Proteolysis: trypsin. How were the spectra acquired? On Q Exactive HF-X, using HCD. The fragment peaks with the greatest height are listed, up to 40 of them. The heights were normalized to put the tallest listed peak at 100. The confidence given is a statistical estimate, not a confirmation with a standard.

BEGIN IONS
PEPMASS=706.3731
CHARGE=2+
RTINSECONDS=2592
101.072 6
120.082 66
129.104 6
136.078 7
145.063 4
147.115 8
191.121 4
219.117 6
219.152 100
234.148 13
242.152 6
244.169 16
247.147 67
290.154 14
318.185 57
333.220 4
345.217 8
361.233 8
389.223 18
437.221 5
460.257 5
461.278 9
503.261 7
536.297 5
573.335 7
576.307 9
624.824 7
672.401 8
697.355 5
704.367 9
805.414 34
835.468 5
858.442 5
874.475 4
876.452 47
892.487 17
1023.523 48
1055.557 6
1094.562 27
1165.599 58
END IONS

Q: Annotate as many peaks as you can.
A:
| m/z | ion |
|---|---|
| 147.115 | y1 |
| 234.148 | y2 |
| 333.220 | y3 |
| 461.278 | y4 |
| 576.307 | y5 |
| 704.367 | y6 |
| 805.414 | y7 |
| 876.452 | y8 |
| 1023.523 | y9 |
| 1094.562 | y10 |
| 1165.599 | y11 |
| 247.147 | b2 |
| 318.185 | b3 |
| 389.223 | b4 |
| 536.297 | b5 |
| 129.104 | y1-18 |
| 858.442 | y8-18 |
| 503.261 | y9-18^2+ |
| 219.152 | a2 |
| 191.121 | internal AF-28 |
| 219.117 | internal AF |
| 242.152 | internal VAA |
| 290.154 | internal AAF |
| 101.072 | imm Q |
| 120.082 | imm F |

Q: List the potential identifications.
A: FVAAFATQDQVSK (prob. 0.99)

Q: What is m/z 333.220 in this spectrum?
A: m/z 333.220 is y3: the last 3 residues (VSK), charge 1+.

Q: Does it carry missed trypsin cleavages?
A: No missed cleavages.